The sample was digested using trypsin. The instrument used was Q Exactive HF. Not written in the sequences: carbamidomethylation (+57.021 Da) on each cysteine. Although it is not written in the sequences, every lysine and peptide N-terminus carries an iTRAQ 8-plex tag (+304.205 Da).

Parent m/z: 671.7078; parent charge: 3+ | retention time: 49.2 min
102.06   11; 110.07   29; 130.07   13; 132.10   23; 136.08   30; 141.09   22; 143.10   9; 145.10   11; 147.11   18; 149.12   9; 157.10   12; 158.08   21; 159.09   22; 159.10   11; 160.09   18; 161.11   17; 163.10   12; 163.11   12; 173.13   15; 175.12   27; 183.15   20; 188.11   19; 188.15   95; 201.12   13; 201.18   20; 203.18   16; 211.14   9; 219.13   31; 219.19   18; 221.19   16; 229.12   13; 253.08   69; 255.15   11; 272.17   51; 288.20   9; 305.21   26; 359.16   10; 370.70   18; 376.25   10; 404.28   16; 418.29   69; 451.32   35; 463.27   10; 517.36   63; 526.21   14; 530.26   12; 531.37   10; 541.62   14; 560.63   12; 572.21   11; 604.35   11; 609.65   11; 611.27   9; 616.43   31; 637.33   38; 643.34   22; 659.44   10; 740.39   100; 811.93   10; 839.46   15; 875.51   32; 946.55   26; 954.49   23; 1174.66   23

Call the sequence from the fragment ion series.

Precursor m/z = 671.7078, charge = 3+, neutral mass = 2012.102 Da.

We read the y series from the C-terminus, starting from water plus a proton (19.018):
y1 175.12: +156.10 = R
y2 272.17: +97.05 = P
y4 530.26: +258.09 = tentatively E + E
y5 643.34: +113.08 = L/I
y6 740.39: +97.05 = P
y7 839.46: +99.07 = V
y8 954.49: +115.03 = D
MH+ - last y ion: 1058.62 = an open gap

From a start of one proton (1.007), the b ions read from the N-terminal end:
b2 517.36: +516.35 = a gap (could be L/I + V, after taking off the terminal +304.21, in either order)
b3 616.43: +99.07 = V
b? 875.51: +259.08 = a gap (could be C(+57.02) + V, or M + Q, in either order)
b? 946.55: +71.04 = A
b? 1174.66: +228.11 = a gap (could be D + L/I, or E + V, or M + P, in either order)

Across the two ladders, b 946.55 to the complement of y 954.49: 113.08 = L/I

These steps get as far as [516.35 Da]V[259.08 Da]ALDVPL[258.09 Da]PR, leaving the gaps open. Mass does not tell L from I, so L stands for either.

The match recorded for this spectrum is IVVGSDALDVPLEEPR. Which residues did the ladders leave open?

(+304.21)-IV weighs 516.358, for the gap of 516.35.
GSD weighs 259.080, for the gap of 259.08.
EE weighs 258.085, for the gap of 258.09.
Peptide mass: 2012.110 Da (calculated).

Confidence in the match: 99%
Peak labels:
102.06 → imm(E)
175.12 → y1
255.15 → y2-NH3
272.17 → y2
359.16 → internal VGSD
370.70 → y6++
517.36 → b2
530.26 → y4
616.43 → b3
643.34 → y5
740.39 → y6
839.46 → y7
875.51 → b6
946.55 → b7
954.49 → y8
1174.66 → b9